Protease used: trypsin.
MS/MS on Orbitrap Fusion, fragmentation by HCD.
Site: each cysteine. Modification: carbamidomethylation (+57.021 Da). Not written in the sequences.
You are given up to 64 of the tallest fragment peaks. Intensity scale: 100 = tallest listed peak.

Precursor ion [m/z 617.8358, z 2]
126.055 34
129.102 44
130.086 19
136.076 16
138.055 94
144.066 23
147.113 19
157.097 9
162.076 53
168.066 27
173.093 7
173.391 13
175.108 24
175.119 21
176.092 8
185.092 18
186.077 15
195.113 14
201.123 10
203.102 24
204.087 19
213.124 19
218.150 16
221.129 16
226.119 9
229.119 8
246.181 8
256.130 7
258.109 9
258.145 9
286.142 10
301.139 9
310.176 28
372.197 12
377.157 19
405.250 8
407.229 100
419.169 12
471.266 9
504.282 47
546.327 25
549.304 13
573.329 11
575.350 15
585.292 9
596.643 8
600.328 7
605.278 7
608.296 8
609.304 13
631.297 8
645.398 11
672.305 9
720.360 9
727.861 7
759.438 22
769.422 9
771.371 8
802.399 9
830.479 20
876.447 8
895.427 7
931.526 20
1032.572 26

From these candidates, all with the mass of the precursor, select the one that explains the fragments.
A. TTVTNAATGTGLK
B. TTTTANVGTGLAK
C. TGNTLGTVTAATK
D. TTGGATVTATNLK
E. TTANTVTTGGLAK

Pick B, TTTTANVGTGLAK. Matched b and y ion counts: 3 for A, 9 for B, 1 for C, 4 for D and 5 for E.

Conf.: confident
Ions assigned: {"407.229": "y9-NH3(2+)", "129.102": "y1-H2O", "1032.572": "y11", "546.327": "y6", "175.108": "a2", "203.102": "b2", "759.438": "y8", "830.479": "y9", "931.526": "y10", "130.086": "y1-NH3", "147.113": "y1", "185.092": "b2-H2O", "218.150": "y2", "645.398": "y7", "286.142": "b3-H2O", "201.123": "y2-NH3", "258.145": "VGT internal"}